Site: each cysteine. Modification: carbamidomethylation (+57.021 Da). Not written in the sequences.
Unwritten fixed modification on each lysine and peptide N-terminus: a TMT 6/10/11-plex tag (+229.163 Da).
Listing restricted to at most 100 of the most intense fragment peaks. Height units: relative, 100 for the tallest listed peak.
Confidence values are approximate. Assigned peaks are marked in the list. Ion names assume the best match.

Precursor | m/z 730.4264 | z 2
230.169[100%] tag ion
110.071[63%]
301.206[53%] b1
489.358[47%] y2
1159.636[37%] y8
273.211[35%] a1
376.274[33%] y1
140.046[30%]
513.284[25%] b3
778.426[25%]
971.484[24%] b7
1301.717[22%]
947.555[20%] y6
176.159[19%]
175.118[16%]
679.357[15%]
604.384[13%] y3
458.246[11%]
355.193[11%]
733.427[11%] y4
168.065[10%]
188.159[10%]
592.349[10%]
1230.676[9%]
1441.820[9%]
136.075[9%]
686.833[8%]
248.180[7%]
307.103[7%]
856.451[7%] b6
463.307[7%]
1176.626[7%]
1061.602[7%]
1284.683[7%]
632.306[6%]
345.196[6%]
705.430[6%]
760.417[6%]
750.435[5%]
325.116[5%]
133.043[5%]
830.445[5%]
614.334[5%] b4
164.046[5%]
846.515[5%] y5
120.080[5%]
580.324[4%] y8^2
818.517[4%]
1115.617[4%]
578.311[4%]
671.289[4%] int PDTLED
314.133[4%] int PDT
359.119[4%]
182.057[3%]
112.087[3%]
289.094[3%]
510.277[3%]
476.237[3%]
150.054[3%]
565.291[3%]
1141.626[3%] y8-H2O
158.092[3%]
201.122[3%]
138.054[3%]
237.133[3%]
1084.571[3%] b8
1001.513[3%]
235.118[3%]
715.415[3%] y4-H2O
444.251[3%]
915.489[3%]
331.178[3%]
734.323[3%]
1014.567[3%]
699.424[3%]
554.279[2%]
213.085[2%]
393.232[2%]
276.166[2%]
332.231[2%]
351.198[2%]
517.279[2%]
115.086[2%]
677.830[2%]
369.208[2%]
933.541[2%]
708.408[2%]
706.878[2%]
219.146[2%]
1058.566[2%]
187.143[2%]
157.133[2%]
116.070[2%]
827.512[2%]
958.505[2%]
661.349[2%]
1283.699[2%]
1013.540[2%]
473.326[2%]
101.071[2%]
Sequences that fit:
1) APDTLEDLK	firm, 99%
Modified residues: only the fixed ones
Formula: C59[13C]8H112N12[15N]2O21
Monoisotopic mass: 1458.8336 Da
Error: +3.2 ppm
Intensity explained: 47%
Backbone bonds with an ion: 7 of 8
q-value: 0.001
Protein: AAA+ ATPase domain-containing protein (NEMVEDRAFT_v1g245829, A7SK91)
Taxon: Nematostella vectensis
Measured neutral mass: 1458.838 Da
Residues the ladder does not order: P2-D3

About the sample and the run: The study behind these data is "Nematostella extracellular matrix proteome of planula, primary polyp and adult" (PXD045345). The sample is from Nematostella vectensis. Experimental condition: material: decellularized mesoglea (extracellular matrix). Enzyme used for proteolysis: trypsin. Run on Q Exactive.